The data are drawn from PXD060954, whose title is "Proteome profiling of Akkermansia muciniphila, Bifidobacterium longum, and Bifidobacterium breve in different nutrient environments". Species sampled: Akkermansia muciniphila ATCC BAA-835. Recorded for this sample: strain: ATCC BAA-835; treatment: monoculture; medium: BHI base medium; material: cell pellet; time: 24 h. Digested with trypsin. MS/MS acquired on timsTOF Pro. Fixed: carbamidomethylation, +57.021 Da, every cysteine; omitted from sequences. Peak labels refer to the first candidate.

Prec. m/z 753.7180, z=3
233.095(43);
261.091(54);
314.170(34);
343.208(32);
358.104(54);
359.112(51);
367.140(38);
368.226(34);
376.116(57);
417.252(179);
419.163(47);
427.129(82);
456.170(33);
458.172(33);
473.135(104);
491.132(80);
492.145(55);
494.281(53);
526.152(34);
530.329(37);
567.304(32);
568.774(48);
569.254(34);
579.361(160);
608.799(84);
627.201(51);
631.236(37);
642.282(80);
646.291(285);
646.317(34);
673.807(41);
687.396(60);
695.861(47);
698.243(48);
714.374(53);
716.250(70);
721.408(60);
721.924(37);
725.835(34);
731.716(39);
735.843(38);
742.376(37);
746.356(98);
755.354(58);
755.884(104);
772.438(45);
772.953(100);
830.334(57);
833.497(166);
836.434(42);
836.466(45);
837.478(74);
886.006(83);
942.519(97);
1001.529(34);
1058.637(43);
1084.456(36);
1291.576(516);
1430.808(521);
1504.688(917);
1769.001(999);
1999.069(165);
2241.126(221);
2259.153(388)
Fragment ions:
- a2, 233.095
- b2, 261.091
- y3, 343.208
- b3-H2O, 358.104
- b3, 376.116
- y8++, 417.252
- b4-H2O, 473.135
- y11++, 579.361
- b6-H2O, 627.201
- y13++, 687.396
- b7-H2O, 698.243
- b7, 716.250
- y8, 833.497
- y19++, 942.519
- y10, 1058.637
- y14, 1430.808
- y18, 1769.001
- y20, 1999.069
Call: EMDDPGAIGTDVPKPPKPAPAR
Posterior probability: 99%
Calculated mass: 2258.1365 Da; Error: -1.9 ppm; Bonds covered: 10 of 21; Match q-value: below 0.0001; From protein: Uncharacterized protein (Amuc_1910, B2UNK8); Location: 397-418; Protein's organism: Akkermansia muciniphila; Neutral mass: 2258.132 Da; Order not shown by the fragments: E1-M2, P5-A7, T10-D11, P13-K14, P15-A19, P20-R22